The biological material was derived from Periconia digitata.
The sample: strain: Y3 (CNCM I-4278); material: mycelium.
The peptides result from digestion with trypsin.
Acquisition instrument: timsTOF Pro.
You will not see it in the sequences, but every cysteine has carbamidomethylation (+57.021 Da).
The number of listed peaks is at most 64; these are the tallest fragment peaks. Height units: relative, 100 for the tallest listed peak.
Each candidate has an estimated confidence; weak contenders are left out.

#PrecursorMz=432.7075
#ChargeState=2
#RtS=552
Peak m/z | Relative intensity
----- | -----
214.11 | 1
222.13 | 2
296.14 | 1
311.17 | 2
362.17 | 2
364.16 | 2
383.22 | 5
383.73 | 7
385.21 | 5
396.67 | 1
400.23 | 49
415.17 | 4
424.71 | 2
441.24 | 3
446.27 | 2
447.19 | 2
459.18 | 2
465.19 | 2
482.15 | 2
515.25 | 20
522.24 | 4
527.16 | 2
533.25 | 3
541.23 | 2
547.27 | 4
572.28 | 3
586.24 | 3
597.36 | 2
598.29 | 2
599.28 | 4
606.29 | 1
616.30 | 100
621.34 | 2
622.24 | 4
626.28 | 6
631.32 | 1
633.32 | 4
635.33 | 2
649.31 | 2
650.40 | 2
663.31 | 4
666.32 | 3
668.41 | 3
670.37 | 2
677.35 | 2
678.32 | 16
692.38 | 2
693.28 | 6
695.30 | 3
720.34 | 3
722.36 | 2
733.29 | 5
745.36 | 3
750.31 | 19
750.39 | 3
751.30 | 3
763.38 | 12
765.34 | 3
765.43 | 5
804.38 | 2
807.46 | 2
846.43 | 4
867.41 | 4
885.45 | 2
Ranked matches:
1. TFTDPQR (prob. 99%)
Precursor mass error: -15.3 ppm
Bonds covered: 3 of 6
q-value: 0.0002
Source protein: Activator of Hsp90 ATPase AHSA1-like N-terminal domain-containing protein (PDIGIT_LOCUS3480, A0A9W4XG41)
Residues: 212-218
Protein's organism: Periconia digitata
Neutral mass: 863.400 Da
Order taken from the database: T1-F2, P5-R7
Marked peaks: 400.23 = y3 | 515.25 = y4 | 616.30 = y5 | 465.19 = b4 | 598.29 = y5-H2O | 599.28 = y5-NH3 | 745.36 = y6-H2O | 447.19 = b4-H2O